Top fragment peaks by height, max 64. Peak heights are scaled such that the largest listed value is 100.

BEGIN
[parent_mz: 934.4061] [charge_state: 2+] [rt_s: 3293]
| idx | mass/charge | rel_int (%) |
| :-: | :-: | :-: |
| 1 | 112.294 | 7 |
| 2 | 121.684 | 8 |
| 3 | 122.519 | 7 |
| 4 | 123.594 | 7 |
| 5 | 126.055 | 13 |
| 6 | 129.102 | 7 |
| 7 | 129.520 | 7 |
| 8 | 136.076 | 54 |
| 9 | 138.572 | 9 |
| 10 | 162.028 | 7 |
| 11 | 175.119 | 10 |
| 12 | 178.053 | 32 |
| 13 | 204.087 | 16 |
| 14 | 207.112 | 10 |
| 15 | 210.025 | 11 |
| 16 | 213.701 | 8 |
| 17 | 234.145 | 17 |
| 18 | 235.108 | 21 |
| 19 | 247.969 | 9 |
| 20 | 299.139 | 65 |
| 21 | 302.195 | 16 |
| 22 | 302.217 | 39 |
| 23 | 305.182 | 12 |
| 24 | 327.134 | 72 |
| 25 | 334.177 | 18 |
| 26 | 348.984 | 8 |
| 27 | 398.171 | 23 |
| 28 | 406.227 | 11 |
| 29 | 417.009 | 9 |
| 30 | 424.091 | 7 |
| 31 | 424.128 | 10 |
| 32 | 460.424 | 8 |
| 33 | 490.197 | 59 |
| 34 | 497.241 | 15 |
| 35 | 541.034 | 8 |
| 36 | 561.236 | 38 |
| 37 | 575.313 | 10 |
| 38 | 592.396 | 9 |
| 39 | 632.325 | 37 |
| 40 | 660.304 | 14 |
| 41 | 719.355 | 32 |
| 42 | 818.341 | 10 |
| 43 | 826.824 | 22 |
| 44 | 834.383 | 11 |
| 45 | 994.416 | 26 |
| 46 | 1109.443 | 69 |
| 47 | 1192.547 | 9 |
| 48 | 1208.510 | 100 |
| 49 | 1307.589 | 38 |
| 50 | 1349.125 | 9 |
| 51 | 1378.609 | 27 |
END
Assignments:
234.145,y2 +SK
305.182,y3 +A
406.227,y4 +T
632.325,y6 +PE
719.355,y7 +S
834.383,y8 +D
994.416,y9 +C[+57.0215]
1109.443,y10 +D
1208.510,y11 +V
1307.589,y12 +V
1378.609,y13 +A
327.134,b2 +YY
490.197,b3 +Y
561.236,b4 +A
660.304,b5 +V
129.102,y1-18
299.139,a2
207.112,YA-28 internal
235.108,YA internal
334.177,YAV internal
398.171,YYA internal
497.241,YYAV internal
136.076,Y immonium
Top candidate: YYYAVVDC[+57.0215]DSPETASK (0.99)
Monoisotopic mass: 1866.7982 Da; Mass error: -0.3 ppm; Intensity explained: 70%; Cleavages seen: 12 of 15; From protein: ESF1 homolog (ESF1, Q9H501); Protein positions: 433-448; Taxon: Homo sapiens; Precursor neutral mass: 1866.798 Da

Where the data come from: Taxonomy: Homo sapiens. Sample details: strain: NB4; material: cells; genotype: BirA* ligase only (control); extract: neutravidin pulldown of biotinylated proteins; method: BioID, label-free DDA, Q Exactive HF-X. The peptides result from digestion with trypsin. Fragmentation technique: HCD.